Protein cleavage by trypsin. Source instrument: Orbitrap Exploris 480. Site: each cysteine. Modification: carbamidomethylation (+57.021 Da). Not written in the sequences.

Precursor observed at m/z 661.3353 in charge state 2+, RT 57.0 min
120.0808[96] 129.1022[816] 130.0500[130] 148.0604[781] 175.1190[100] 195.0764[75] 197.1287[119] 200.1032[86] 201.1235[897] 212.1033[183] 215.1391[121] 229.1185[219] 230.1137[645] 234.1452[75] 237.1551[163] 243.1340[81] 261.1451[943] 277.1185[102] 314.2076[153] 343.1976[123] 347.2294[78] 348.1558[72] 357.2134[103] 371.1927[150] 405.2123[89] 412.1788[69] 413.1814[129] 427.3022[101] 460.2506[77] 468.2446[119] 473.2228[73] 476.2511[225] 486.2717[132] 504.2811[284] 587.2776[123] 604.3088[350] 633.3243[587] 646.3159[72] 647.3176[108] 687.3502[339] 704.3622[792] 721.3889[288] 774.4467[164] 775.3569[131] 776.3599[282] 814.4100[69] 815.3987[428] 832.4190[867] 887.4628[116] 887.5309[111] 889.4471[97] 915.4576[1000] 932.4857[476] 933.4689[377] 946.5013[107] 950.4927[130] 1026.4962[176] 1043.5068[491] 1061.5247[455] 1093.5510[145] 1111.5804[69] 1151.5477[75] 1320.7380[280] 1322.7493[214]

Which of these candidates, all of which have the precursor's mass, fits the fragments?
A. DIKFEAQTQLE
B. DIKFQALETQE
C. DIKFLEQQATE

Option A. Ion types: b and y; matched: 11 for A, 5 for B and 5 for C.

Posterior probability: 0.99
Peak assignments:
mz,ion
120.08,imm. F
130.05,y1-H2O
148.06,y1
200.10,int(AQ)
201.12,a2
212.10,int(QT-H2O)
229.12,b2
230.11,int(QT)
243.13,y2-H2O
261.15,y2
277.12,int(FE)
343.20,int(TQL)
348.16,int(FEA)
357.21,b3
371.19,y3-H2O
405.21,int(KFE)
473.22,y4-NH3
476.25,int(KFEA)
486.27,b4-H2O
504.28,b4
633.32,b5
704.36,b6
814.41,b7-H2O
815.40,b7-NH3
832.42,b7
915.46,b8-H2O
933.47,b8
1043.51,b9-H2O
1061.52,b9
1093.55,y9